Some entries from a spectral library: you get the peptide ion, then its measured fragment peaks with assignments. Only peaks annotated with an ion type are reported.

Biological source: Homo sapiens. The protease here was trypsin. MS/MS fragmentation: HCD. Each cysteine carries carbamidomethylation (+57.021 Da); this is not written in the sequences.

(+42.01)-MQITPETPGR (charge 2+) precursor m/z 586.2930
146.064 <83> a(1), 174.059 <220> b(1), 175.120 <64> y(1),
215.140 <71> internal-IT, 302.118 <595> b(2), 325.188 <44> internal-QIT-18,
328.672 <117> y(6)^2, 329.197 <92> y(3), 343.199 <60> internal-QIT,
415.203 <144> b(3), 430.243 <125> y(4), 490.762 <57> y(9)-18^2,
516.251 <105> b(4), 656.338 <1000> y(6), 757.386 <540> y(7),
870.470 <282> y(8)
ID confidence: very strong